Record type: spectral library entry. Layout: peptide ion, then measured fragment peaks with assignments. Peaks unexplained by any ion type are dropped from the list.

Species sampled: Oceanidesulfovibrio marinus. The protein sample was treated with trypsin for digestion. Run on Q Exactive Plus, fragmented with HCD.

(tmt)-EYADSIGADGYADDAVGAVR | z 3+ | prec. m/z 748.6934
136.076   100 = imm(Y) | 171.113   5 = int(IG) | 175.119   30 = y1 | 187.071   6 = int(AD) | 193.097   17 = int(GY-CO) |
221.092   8 = int(GY) | 230.170   4 = intact tag | 244.092   20 = int(GAD) | 274.187   13 = y2 | 301.114   13 = int(GADG) |
302.098   7 = int(ADD) | 336.118   6 = int(DGY) | 345.224   8 = y3 | 357.176   6 = int(IGAD) | 359.212   8 = b1 |
385.218   4 = y4-NH3 | 402.245   55 = y4 | 407.156   4 = int(ADGY) | 501.314   24 = y5 | 518.760   6 = y10^2 |
522.276   10 = b2 | 572.351   44 = y6 | 593.313   15 = b3 | 595.779   4 = y12-H2O^2 | 604.786   4 = y12^2 |
687.378   38 = y7 | 708.340   51 = b4 | 767.372   5 = a5 | 777.361   36 = b5-H2O | 795.372   95 = b5 |
802.405   59 = y8 | 873.442   94 = y9 | 880.460   8 = a6 | 890.445   15 = b6-H2O | 908.456   33 = b6 |
965.477   29 = b7 | 1036.510   31 = b8 | 1093.527   29 = y11 | 1151.539   11 = b9 | 1190.547   4 = b10-H2O |
1208.560   40 = b10 | 1336.614   8 = y14
Match confidence: 99%

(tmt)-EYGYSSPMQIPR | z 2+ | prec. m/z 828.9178
101.071   13 = imm(Q) | 112.087   9 = imm(R-NH3) | 175.119   21 = y1 | 229.100   7 = int(PM) | 230.170   62 = intact tag |
255.145   55 = y2-NH3 | 272.171   60 = y2 | 331.217   32 = a1 | 357.158   27 = int(PMQ) | 359.212   100 = b1 |
385.255   11 = y3 | 494.281   10 = a2 | 522.275   29 = b2 | 579.297   22 = b3 | 714.363   10 = a4 |
741.410   18 = y6 | 742.353   21 = b4 | 819.911   24 = precursor-H2O^2 | 898.413   15 = b6-H2O | 915.471   21 = y8 |
916.418   43 = b6 | 1078.530   9 = y9 | 1135.558   27 = y10 | 1144.516   11 = b8 | 1272.572   24 = b9 |
1298.619   44 = y11 | 1385.667   17 = b10
Match confidence: 99%